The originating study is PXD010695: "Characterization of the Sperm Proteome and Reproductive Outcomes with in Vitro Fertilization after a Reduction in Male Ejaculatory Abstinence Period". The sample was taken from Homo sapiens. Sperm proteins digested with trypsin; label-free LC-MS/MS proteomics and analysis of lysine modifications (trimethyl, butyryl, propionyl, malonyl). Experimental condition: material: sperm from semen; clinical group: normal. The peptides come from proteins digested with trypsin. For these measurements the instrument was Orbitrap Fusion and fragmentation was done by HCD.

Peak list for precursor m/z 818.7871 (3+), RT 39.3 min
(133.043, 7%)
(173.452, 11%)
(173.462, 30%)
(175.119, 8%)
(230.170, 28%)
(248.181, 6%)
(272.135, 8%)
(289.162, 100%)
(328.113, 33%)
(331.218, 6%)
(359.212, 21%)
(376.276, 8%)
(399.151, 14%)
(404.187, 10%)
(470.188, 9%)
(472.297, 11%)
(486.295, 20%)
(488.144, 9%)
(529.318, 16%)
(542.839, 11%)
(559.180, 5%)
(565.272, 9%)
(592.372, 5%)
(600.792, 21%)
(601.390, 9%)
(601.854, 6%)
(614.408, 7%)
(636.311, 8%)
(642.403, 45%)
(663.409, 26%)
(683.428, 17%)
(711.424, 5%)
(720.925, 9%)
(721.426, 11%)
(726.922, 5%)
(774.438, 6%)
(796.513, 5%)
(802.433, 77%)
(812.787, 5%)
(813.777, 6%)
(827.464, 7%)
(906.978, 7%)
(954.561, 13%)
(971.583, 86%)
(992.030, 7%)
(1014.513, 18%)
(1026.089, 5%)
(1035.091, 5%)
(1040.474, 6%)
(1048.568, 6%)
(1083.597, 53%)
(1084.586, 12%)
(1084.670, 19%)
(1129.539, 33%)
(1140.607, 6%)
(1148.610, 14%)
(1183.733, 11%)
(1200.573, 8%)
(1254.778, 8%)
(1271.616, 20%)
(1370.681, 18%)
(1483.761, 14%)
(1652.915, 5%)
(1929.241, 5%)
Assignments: 133.04 -> imm(C(cam)), 175.12 -> y1, 230.17 -> tag ion, 272.14 -> y2-NH3, 289.16 -> y2, 328.11 -> internal PDD, 331.22 -> a1, 359.21 -> b1, 399.15 -> internal PDDA, 404.19 -> y3, 470.19 -> internal PDDAA, 472.30 -> b2, 486.30 -> y6²⁺, 488.14 -> internal C(+57.02)PDD, 529.32 -> b3, 542.84 -> y7²⁺, 592.37 -> y8²⁺, 614.41 -> a4, 642.40 -> b4, 663.41 -> y10²⁺, 683.43 -> internal PIK(+229.16)N(+0.98), 720.93 -> y11²⁺, 721.43 -> y11²⁺ isotope, 774.44 -> a5, 802.43 -> b5, 812.79 -> precursor-H2O³⁺, 906.98 -> y14²⁺, 954.56 -> y6-NH3, 971.58 -> y6, 992.03 -> y16²⁺, 1014.51 -> b7, 1026.09 -> b15²⁺, 1048.57 -> y17²⁺, 1083.60 -> b16²⁺, 1084.67 -> y7, 1129.54 -> b8, 1183.73 -> y8, 1200.57 -> b9, 1254.78 -> y9, 1271.62 -> b10, 1370.68 -> b11, 1483.76 -> b12, 1652.92 -> y13
Assignment: (+229.16)-ELGIC(+57.02)PDDAAVIPIK(+229.16)N(+0.98)NR - confident
Mods: a TMT 6/10/11-plex tag on the N-terminus, carbamidomethylation on C5, a TMT 6/10/11-plex tag on K15 and deamidation on N16; Monoisotopic mass: 2453.3354 Da; Mass error: +1.7 ppm; Explained intensity: 82%; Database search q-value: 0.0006; Protein match: Prolactin-inducible protein (PIP, P12273); Location: 119-136; Species: Homo sapiens; Measured neutral mass: 2453.339 Da; Order taken from the database: P6-D7, P13-K15